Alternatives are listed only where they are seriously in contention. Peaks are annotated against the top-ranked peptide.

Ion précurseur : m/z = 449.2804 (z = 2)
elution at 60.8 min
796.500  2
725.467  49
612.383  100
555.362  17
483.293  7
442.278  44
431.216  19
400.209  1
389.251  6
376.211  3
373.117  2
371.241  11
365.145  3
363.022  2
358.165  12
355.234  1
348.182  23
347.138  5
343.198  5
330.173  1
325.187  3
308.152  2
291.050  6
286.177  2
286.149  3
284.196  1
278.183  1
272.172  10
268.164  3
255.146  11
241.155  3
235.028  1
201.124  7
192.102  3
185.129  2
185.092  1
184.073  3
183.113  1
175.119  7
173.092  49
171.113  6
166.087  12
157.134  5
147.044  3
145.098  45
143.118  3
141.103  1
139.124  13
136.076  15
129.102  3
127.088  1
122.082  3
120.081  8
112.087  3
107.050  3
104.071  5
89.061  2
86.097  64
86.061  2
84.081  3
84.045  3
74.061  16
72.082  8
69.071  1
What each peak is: 175.119 [y1 +R], 272.172 [y2 +P], 371.241 [y3 +V], 442.278 [y4 +A], 555.362 [y5 +L], 278.183 [y5++], 612.383 [y6 +G], 725.467 [y7 +L], 796.500 [y8 +A], 173.092 [b2 +TA], 286.177 [b3 +L], 343.198 [b4 +G], 255.146 [y2-NH3], 268.164 [b3-H2O], 325.187 [b4-H2O], 74.061 [a1], 145.098 [a2], 143.118 [internal LG-CO], 157.134 [internal AL-CO], 171.113 [internal LG], 185.129 [internal AL], 284.196 [internal LGL], 355.234 [internal ALGL], 72.082 [imm(V)], 86.097 [imm(L/I)], 112.087 [imm(R-NH3)]
Interpretation: TALGLAVPR (0.99)
Mass error: +2.1 ppm; Cleavages seen: 8 of 8; Taxon: Homo sapiens; Order not fixed by the main ion series: none

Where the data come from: The sample was sourced from Homo sapiens. Sample conditions: extract: MHC class I immunoprecipitated peptides. Was there a digestion step? No, the peptides were measured without protease treatment. Acquired on orbitrap.